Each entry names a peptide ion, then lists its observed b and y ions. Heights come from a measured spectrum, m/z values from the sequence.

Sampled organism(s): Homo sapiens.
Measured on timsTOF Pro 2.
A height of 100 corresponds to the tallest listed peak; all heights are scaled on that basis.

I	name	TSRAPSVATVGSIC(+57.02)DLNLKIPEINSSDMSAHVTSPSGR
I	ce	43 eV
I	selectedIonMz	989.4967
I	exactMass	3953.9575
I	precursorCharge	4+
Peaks
420.72=38 = y8^2; 503.26=10 = y5; 557.80=35 = b12^2; 565.27=100 = y11^2; 604.30=70 = y6; 699.38=20 = b7; 703.37=9 = y7; 840.43=11 = y8; 865.43=23 = b17^2; 871.46=9 = b9;
911.47=10 = y9; 921.97=45 = b18^2; 970.53=25 = b10; 992.97=10 = y19^2; 1042.56=47 = b20^2; 1057.02=51 = y20^2; 1113.56=23 = y21^2; 1227.67=24 = b13; 1493.22=20 = y28^2; 1502.73=12 = b15

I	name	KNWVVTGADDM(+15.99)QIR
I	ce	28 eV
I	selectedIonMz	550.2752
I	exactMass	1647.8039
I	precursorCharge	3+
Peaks
288.20=59 = y2; 393.22=23 = b7^2; 416.26=80 = y3; 432.70=69 = y7^2; 461.21=76 = y8^2; 528.29=100 = b4; 563.30=49 = y4; 627.36=68 = b5; 678.32=14 = y5; 728.41=24 = b6;
785.43=50 = b7; 793.35=36 = y6; 856.47=39 = b8; 864.39=40 = y7; 921.41=51 = y8; 1022.46=30 = y9; 1086.52=38 = b10; 1233.56=33 = b11

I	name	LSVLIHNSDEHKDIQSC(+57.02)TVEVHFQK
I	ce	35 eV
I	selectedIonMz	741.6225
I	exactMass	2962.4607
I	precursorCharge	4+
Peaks
300.19=35 = b3; 413.28=100 = b4; 422.24=32 = y3; 443.74=34 = y7^2; 526.36=73 = b5; 559.30=50 = y4; 687.36=84 = b12^2; 738.37=59 = y12^2; 787.41=27 = y6; 795.88=46 = y13^2;
859.93=94 = y14^2; 865.45=29 = b15^2; 886.48=26 = y7; 979.52=27 = b9; 987.53=51 = y8; 1039.50=39 = b18^2; 1089.04=75 = b19^2; 1094.01=66 = y18^2; 1151.03=67 = y19^2; 1153.56=25 = b20^2;
1203.09=44 = b21^2; 1234.59=95 = y10; 1362.65=40 = y11

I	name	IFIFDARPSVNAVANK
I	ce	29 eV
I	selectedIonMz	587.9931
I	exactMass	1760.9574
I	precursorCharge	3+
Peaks
261.16=23 = y2; 261.16=45 = b2; 332.19=27 = y3; 374.24=5 = b3; 450.25=13 = y9^2; 502.30=10 = y5; 528.30=51 = y10^2; 563.82=36 = y11^2; 616.34=27 = y6; 621.33=34 = y12^2;
694.87=52 = y13^2; 751.41=100 = y14^2; 751.41=33 = b14^2; 824.94=22 = y15^2; 899.49=17 = y9; 1241.66=27 = y12

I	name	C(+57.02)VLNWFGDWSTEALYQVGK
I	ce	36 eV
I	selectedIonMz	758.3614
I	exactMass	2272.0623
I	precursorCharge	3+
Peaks
303.20=40 = y3; 373.19=25 = b3; 431.26=44 = y4; 487.23=31 = b4; 504.77=93 = y9^2; 594.32=47 = y5; 641.33=32 = y11^2; 673.31=83 = b5; 707.41=11 = y6; 778.45=28 = y7;
820.38=14 = b6; 907.49=65 = y8; 992.43=62 = b8; 1008.54=48 = y9; 1095.57=100 = y10; 1265.54=11 = b10; 1281.65=28 = y11; 1453.70=50 = y13

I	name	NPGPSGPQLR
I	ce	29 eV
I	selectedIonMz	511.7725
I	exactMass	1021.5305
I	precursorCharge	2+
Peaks
288.20=46 = y2; 366.18=100 = b4; 416.26=23 = y3; 513.31=83 = y4; 570.34=58 = y5; 607.28=34 = b7; 657.37=47 = y6; 754.42=71 = y7; 811.44=50 = y8; 908.49=47 = y9

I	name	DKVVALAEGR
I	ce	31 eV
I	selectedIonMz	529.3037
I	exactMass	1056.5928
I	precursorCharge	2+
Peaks
244.13=66 = b2; 343.20=67 = b3; 361.18=16 = y3; 432.22=12 = y4; 442.27=47 = b4; 513.30=25 = b5; 545.30=80 = y5; 616.34=64 = y6; 715.41=100 = y7; 814.48=75 = y8